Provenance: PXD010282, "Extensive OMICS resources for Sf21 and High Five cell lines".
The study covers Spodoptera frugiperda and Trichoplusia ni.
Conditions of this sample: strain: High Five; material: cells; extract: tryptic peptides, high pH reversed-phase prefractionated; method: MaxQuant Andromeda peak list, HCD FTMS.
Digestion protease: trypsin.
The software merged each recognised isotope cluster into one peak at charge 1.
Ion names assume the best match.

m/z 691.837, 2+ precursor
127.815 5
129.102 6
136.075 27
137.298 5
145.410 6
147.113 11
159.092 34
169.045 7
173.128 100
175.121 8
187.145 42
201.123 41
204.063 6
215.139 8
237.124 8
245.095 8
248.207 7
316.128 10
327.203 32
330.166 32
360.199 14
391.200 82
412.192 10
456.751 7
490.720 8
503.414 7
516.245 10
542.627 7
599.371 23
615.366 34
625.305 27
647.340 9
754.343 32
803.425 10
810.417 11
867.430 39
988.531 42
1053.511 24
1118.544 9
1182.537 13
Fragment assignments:
y1 147.113
y3 391.200
y5 625.305
y6 754.343
y7 867.430
y8 1053.511
b2 201.123
b3 330.166
b4 516.245
y1-H2O 129.102
y3-CH4SO 327.203
y7-CH4SO 803.425
a2 173.128
int(PM[Oxidation]) 245.095
int(EW) 316.128
W immonium 159.092
Candidate: SIEWLESFPM[Oxidation]K [99%]
Chemical formula: C64H95N13O19S
Theoretical neutral mass: 1381.6588 Da
Intensity explained: 61%
Cleavages seen: 7 of 10
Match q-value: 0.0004
From protein: Protein lethal(2)essential for life-like (LOC113498102, A0A7E5VZV9)
Residues: 20-30
Taxon: Trichoplusia ni
Precursor neutral mass: 1381.659 Da